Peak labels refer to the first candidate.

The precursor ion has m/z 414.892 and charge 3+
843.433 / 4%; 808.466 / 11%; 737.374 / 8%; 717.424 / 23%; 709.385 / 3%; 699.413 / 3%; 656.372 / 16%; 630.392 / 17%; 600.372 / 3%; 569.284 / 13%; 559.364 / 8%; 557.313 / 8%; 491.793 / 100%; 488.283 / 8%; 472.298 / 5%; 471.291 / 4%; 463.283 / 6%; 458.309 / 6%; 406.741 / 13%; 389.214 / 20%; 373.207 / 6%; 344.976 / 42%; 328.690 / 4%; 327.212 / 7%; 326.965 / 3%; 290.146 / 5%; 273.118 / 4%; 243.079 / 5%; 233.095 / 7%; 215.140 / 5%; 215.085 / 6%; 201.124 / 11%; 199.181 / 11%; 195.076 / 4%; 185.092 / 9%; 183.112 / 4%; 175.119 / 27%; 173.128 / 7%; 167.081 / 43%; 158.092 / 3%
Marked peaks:
y1	175.12
y2	290.15
y3	389.21
y4	488.28
y6	656.37
y6 2+	328.69
y7 2+	406.74
y8 2+	463.28
y9 2+	491.79
y10 2+	557.31
y1-NH3	158.09
y2-NH3	273.12
b2-H2O	243.08
b5-H2O	569.28
b7-H2O	737.37
a2	233.10
internal-GLR	327.21
Leading candidate: EMGLRPAVVDR [0.99]
PTMs: none | Chemical formula: C52H91N17O16S | Theoretical neutral mass: 1241.6550 Da | Intensity explained: 52% | Bond coverage: 9 of 10 | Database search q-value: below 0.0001 | From protein: Gamma-glutamyl phosphate reductase (proA, O67166) | Protein positions: 57-67 | Observed mass: 1241.654 Da | Stretches of unproven order: P6-A7
Probably co-isolated: LSATAVLR/2 at m/z 415.76, with b2 201.12, b4 373.21, y4 458.31, y6 630.39, y7 717.42

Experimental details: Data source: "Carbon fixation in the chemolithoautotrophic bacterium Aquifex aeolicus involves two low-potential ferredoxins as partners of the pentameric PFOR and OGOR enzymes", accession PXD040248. Origin (species): Aquifex aeolicus. Conditions of this sample: strain: VF5; material: cells; medium: SME mineral medium with thiosulfate under H2/CO2; time: late exponential phase; extract: total protein extract (5% SDS), S-Trap digestion. Enzyme: trypsin. The instrument in this experiment was Q Exactive; ions were fragmented by HCD.